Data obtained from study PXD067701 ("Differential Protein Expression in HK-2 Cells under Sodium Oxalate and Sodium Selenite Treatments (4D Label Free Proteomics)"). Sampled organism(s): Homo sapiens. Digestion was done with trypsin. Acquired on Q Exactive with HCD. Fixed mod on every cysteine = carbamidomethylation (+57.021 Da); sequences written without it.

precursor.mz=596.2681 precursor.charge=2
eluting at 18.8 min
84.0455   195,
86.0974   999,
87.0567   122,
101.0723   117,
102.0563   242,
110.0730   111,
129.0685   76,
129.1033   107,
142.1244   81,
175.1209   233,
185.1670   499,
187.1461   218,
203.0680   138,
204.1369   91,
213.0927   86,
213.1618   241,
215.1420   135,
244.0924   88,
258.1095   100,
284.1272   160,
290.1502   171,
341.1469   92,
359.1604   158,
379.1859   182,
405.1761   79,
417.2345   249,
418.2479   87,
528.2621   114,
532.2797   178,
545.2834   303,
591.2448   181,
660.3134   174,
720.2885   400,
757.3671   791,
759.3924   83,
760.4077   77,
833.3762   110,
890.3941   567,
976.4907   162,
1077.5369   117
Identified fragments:
175.1209 y1
290.1502 y2
405.1761 y3
591.2448 y5
720.2885 y6
833.3762 y7
890.3941 y8
203.0680 b2
359.1604 b4
284.1272 b3-H2O
341.1469 b4-H2O
84.0455 imm. E-H2O
86.0974 imm. L/I
102.0563 imm. E
Candidates, best first:
1) DSVGIEADDDR (almost certain)
Mods: none
Elemental formula: C46H74N14O23
Calculated mass: 1190.5051 Da
Precursor mass error: +13.9 ppm
Specificity: one end was not made by the enzyme